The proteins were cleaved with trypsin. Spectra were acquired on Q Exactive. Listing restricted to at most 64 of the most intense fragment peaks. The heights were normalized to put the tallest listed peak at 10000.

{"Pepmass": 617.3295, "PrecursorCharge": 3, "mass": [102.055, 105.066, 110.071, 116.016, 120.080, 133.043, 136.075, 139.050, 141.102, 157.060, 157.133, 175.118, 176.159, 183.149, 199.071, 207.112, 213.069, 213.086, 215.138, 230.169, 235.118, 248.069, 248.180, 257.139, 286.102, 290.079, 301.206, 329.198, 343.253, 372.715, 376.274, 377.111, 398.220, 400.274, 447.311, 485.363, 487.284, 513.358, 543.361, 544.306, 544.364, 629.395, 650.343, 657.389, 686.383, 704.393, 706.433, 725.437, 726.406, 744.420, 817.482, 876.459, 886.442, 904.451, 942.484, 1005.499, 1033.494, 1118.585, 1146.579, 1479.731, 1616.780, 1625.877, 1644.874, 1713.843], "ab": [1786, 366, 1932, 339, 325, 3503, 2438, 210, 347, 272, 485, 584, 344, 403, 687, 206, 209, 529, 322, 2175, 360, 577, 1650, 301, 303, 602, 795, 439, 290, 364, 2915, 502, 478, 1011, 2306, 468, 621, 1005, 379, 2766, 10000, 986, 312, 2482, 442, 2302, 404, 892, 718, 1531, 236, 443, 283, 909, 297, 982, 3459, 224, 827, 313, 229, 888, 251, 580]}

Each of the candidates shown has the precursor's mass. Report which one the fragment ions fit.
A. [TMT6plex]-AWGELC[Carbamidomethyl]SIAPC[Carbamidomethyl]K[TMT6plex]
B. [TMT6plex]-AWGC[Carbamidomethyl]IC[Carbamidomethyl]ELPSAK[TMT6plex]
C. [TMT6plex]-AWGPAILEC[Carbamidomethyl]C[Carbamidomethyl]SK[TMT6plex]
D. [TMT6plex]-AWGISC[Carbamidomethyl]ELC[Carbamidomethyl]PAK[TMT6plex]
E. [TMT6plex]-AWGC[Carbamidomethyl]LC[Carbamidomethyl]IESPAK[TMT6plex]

Candidate D, [TMT6plex]-AWGISC[Carbamidomethyl]ELC[Carbamidomethyl]PAK[TMT6plex]. A count of matched b and y ions gives 8 for A, 5 for B, 4 for C, 13 for D and 6 for E.

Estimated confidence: very strong, 99%
Fragment annotation: 102.055 E immonium; 133.043 C(cam) immonium; 230.169 whole tag; 248.069 internal-SC[Carbamidomethyl]; 290.079 internal-C[Carbamidomethyl]E; 301.206 b1; 376.274 y1; 377.111 internal-SC[Carbamidomethyl]E; 447.311 y2; 487.284 b2; 544.306 b3; 544.364 y3; 629.395 a4; 657.389 b4; 686.383 y4-H2O; 704.393 y4; 726.406 b5-H2O; 744.420 b5; 817.482 y5; 876.459 a6; 886.442 b6-H2O; 904.451 b6; 1005.499 a7; 1033.494 b7; 1118.585 a8; 1146.579 b8